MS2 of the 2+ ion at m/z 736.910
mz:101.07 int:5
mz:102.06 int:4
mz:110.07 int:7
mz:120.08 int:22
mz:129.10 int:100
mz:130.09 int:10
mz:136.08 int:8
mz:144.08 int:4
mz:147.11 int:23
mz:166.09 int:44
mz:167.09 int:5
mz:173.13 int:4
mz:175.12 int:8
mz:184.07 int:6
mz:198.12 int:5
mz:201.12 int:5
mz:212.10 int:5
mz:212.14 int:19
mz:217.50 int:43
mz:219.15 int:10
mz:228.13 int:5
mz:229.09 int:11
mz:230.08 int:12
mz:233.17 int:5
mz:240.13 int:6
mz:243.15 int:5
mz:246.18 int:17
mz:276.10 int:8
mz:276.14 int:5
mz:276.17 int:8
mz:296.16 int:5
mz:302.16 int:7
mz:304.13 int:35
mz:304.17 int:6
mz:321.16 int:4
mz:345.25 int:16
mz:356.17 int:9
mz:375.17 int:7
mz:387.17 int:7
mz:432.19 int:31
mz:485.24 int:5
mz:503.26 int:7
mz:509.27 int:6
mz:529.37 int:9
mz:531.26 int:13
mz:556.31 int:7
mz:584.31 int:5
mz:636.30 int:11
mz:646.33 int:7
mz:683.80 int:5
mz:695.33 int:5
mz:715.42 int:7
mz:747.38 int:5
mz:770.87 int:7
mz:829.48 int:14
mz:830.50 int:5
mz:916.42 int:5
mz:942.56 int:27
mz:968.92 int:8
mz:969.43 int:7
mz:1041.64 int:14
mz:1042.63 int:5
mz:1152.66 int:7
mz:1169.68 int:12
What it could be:
#1 [+57.0215]-VM[+15.9949]QVLNADAIVVK - good
Modified residues: carbamidomethylation on the N-terminus and oxidation on M2 | Elemental formula: C64H113N17O20S | Bonds covered: 8 of 12 | Source protein: Staphylococcal nuclease domain-containing protein 1 (SND1, Q7KZF4) | Protein positions: 347-359 | Taxon: Homo sapiens | Order taken from the database: V1-M2, N6-D8, A9-I10
Fragment matches: 101.07 [Q immonium], 129.10 [a1+], 130.09 [y1-NH3+], 147.11 [y1+], 228.13 [int(QV)], 240.13 [b2-CH4SO+], 246.18 [y2+], 276.10 [int(M[+15.9949]Q)], 276.14 [a2+], 304.13 [b2+], 345.25 [y3+], 375.17 [int(M[+15.9949]QV)], 432.19 [b3+], 503.26 [a4+], 529.37 [y5+], 531.26 [b4+], 829.48 [y8+], 942.56 [y9+], 1152.66 [y11-NH3+], 1169.68 [y11+]

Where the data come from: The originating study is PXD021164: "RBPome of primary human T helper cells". The origin of the sample is Homo sapiens. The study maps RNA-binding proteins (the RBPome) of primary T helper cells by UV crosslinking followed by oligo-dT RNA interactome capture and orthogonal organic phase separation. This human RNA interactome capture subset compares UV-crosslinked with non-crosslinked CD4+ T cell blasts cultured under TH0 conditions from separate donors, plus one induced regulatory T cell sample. Sample details: material: CD4+ T helper cells (TH0 culture); treatment: UV crosslinking; extract: oligo-dT RNA interactome capture eluate, RNase treated. Protein cleavage by trypsin. Fragmentation: HCD; instrument: Q Exactive HF.